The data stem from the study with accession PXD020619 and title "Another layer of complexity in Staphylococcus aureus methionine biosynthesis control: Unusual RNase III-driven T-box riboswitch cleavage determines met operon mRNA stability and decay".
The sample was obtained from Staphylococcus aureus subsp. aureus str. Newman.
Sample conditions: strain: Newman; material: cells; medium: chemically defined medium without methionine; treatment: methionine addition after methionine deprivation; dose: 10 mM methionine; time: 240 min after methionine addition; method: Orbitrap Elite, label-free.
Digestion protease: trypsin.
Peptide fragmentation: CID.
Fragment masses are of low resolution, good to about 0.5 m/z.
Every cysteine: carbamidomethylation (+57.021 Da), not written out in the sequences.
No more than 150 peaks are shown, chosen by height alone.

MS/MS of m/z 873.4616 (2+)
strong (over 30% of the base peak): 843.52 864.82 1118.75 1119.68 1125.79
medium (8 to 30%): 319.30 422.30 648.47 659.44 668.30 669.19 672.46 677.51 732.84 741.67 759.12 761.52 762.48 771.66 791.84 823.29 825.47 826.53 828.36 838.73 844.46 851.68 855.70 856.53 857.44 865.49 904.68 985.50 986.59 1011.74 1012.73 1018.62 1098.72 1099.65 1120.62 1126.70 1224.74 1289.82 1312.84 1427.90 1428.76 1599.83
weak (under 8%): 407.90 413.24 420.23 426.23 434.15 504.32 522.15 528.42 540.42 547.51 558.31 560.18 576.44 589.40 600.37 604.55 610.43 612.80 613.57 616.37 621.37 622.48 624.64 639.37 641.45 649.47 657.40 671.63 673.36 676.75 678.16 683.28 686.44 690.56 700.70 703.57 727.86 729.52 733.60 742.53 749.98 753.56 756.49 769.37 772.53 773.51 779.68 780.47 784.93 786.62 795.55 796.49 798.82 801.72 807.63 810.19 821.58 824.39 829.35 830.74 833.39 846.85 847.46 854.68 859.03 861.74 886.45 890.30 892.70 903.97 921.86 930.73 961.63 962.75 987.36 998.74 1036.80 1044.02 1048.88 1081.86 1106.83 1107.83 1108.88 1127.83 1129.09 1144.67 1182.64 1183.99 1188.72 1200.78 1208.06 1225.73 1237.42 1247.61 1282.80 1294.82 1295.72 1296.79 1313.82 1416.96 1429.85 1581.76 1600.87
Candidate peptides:
  TYEQVNHILTLDTAK, 0.99
PTMs: none; Formula: C77H124N20O26; Calculated monoisotopic mass: 1744.8996 Da; Precursor mass error: +5.2 ppm; Intensity explained: 31%; Bond coverage: 11 of 14; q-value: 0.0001; From protein: Phage anti-repressor (NWMN_1811, A0A0H3K970); Position in protein: 74-88; Organism: Staphylococcus aureus; Order not shown by the fragments: E3-Q4, H7-I8, T13-A14
Assigned peaks: [(319.30, "y3"), (504.32, "b4-18"), (547.51, "y5"), (621.37, "b5"), (648.47, "y6"), (649.47, "y6 M+1"), (741.67, "y13^2+"), (761.52, "y7"), (762.48, "y7 M+1"), (823.29, "y14^2+"), (864.82, "parent-18^2+"), (985.50, "b8"), (986.59, "b8 M+1"), (1011.74, "y9"), (1012.73, "y9 M+1"), (1098.72, "b9"), (1099.65, "b9 M+1"), (1125.79, "y10"), (1126.70, "y10 M+1"), (1224.74, "y11"), (1225.73, "y11 M+1"), (1294.82, "b11-18"), (1312.84, "b11"), (1313.82, "b11 M+1"), (1427.90, "b12"), (1428.76, "b12 M+1"), (1599.83, "b14"), (1600.87, "b14 M+1")]